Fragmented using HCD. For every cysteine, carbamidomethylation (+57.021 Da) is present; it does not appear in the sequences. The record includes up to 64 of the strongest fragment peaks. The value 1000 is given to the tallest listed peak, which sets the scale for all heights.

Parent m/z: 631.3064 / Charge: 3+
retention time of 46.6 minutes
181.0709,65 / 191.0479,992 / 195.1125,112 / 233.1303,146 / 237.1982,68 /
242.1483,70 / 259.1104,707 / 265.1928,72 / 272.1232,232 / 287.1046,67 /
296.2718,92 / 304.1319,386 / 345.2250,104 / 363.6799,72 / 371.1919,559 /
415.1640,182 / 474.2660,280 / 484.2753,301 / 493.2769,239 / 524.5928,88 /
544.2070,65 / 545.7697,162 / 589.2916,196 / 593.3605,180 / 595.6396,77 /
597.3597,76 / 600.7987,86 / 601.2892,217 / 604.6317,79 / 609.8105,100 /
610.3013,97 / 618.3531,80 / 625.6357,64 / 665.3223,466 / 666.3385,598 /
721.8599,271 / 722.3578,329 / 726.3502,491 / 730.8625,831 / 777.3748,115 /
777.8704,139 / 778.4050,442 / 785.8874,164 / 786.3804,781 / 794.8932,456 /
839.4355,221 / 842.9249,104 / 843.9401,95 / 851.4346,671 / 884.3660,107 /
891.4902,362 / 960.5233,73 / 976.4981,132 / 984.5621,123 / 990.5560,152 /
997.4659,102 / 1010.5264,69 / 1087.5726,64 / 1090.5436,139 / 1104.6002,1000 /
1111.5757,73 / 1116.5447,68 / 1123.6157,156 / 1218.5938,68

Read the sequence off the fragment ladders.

The 3+ precursor at m/z 631.3064 corresponds to a neutral mass of 1890.897 Da.

y ions, from the C-terminus, starting at water plus a proton (19.018):
y? 345.2250: +326.2072 = residues not identified by this step
y? 474.2660: +129.0410 = E
y? 589.2916: +115.0256 = D
y? 726.3502: +137.0586 = H
y? 839.4355: +113.0853 = L/I
y? 976.4981: +137.0626 = H
y? 1090.5436: +114.0455 = N
y? 1218.5938: +128.0502 = Q
Going from the last y ion to the whole peptide (MH+): 673.31 = residues not identified by this step

b series, reading in from the N-terminus, initial value a proton (1.007):
b1 191.0479: +190.0406 = M(+15.99) with the terminal +43.01
b2 304.1319: +113.0840 = L/I

Between the cleavages of b 304.1319 and y 1218.5938, by the precursor mass: 370.19 = residues not identified by this step

From these steps alone: [Carbamyl]-M[Oxidation]L(370.19 Da)QNHLHDE(326.2072 Da). Leu and Ile weigh the same, so both are written L.

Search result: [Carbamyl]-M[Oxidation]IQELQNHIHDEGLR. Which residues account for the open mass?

QEL accounts for the 370.19 gap (calc. 370.185).
GLR accounts for the 326.2072 gap (calc. 326.207).
Its calculated mass is 1890.901 Da, and the precursor gives 1890.897.

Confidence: 99%
Annotation: 191.0479 = b1, 242.1483 = int(IQ), 304.1319 = b2, 345.2250 = y3, 363.6799 = y6 2+, 371.1919 = int(IQE), 415.1640 = b3-NH3, 474.2660 = y4, 484.2753 = int(IQEL), 544.2070 = b4-NH3, 545.7697 = y9 2+, 589.2916 = y5, 600.7987 = y10-H2O 2+, 601.2892 = y10-NH3 2+, 625.6357 = parent-NH3 3+, 666.3385 = y11 2+, 721.8599 = y12-H2O 2+, 722.3578 = y12-NH3 2+, 726.3502 = y6, 730.8625 = y12 2+, 785.8874 = y13-H2O 2+, 786.3804 = y13-NH3 2+, 794.8932 = y13 2+, 839.4355 = y7, 842.9249 = y14-NH3 2+, 851.4346 = y14 2+, 976.4981 = y8, 1090.5436 = y9, 1218.5938 = y10